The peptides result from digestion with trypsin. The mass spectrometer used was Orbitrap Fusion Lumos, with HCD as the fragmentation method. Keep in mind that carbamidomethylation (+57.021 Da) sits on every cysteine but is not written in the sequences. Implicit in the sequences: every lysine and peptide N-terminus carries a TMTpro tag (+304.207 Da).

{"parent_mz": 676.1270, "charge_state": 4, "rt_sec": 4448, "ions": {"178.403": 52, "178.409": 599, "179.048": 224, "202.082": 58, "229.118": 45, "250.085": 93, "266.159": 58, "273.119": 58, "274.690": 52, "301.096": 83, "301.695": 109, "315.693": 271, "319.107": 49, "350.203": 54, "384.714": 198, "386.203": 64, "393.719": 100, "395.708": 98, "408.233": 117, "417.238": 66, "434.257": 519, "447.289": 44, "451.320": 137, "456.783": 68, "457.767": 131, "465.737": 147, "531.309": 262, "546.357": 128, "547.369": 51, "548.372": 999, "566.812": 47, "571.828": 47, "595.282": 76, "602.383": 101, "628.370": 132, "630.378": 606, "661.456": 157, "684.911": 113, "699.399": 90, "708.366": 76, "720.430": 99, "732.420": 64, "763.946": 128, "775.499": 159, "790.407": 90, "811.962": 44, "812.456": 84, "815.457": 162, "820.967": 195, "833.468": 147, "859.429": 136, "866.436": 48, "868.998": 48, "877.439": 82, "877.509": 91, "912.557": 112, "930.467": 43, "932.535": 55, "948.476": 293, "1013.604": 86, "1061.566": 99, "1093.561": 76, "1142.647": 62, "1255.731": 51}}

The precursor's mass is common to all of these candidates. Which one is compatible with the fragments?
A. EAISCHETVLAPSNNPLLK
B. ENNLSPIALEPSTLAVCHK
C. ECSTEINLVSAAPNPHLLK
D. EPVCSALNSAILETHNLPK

D = EPVCSALNSAILETHNLPK. Matched b and y ions: 2 for A, 3 for B, 2 for C and 24 for D.

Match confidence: 0.99
Fragment matches: int NS = 202.082, int NSA = 273.119, y2^2 = 274.690, int CSA-H2O = 301.096, int CSA = 319.107, int SALN = 386.203, b1 = 434.257, y1 = 451.320, y5^2 = 456.783, b2 = 531.309, y2 = 548.372, y7^2 = 571.828, a3 = 602.383, y8^2 = 628.370, b3 = 630.378, y3 = 661.456, y9^2 = 684.911, y10^2 = 720.430, y11^2 = 763.946, y4 = 775.499, b4 = 790.407, y12-H2O^2 = 811.962, y12-NH3^2 = 812.456, y12^2 = 820.967, b5-H2O = 859.429, y13-NH3^2 = 868.998, b5 = 877.439, y13^2 = 877.509, y5 = 912.557, b6-H2O = 930.467, b6 = 948.476, y6 = 1013.604, b7 = 1061.566, y7 = 1142.647, y8 = 1255.731
Probable co-eluting peptide: AAVEGTVEAGATVESTAC [z=3] - y1 = 179.048, y2 = 250.085, b2 = 447.289, b3 = 546.357, b5 = 732.420, b6 = 833.468, b7 = 932.535